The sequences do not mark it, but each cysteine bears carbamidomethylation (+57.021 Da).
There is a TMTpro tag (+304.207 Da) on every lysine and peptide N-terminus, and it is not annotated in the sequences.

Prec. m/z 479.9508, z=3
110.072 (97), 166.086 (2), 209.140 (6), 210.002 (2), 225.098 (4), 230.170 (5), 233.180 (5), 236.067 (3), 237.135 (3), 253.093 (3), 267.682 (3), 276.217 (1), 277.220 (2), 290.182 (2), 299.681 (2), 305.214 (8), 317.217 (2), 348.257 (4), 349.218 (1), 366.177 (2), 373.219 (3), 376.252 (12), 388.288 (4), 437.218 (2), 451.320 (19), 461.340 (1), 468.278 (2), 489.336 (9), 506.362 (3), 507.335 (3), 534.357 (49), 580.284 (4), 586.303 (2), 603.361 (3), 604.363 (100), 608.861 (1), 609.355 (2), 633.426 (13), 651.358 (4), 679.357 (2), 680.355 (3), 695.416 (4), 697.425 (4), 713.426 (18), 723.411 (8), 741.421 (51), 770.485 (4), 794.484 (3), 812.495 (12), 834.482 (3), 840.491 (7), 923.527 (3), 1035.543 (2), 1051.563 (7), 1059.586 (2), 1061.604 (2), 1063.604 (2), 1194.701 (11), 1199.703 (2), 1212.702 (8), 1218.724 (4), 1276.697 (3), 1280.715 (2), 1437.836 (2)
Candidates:
1. ALDHVM[+15.9949]K: 99%
Precursor error: -0.1 ppm
Explained intensity: 81%
Cleavages seen: 6 of 6
Protein match: Collagen alpha-3(VI) chain isoform X1 (COL6A3, A0A9F5IM57)
Measured neutral mass: 1436.831 Da
Peak identities:
110.072	immonium H
209.140	int HV-CO
225.098	int DH-CO
237.135	int HV
253.093	int DH
267.682	y2-CH4SO++
299.681	y2++
305.214	cleaved tag
317.217	y3-CH4SO++
348.257	a1
349.218	y3++
366.177	int LDH
376.252	b1
451.320	y1
461.340	a2
489.336	b2
534.357	y2-CH4SO
604.363	b3
633.426	y3-CH4SO
697.425	y3
713.426	a4
723.411	b4-H2O
741.421	b4
770.485	y4-CH4SO
812.495	a5
834.482	y4
840.491	b5
923.527	b6-CH4SO
1437.836	prec

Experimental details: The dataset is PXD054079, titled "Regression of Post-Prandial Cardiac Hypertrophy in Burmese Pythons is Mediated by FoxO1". Material from Python bivittatus was analysed. Sample conditions: material: heart ventricle tissue; mixed: pooled feeding timepoints (TMT multiplex). Proteolysis: trypsin. Instrument used: Q Exactive HF-X. Multiply charged fragments may be listed at their singly charged m/z, since the data were charge-deconvoluted.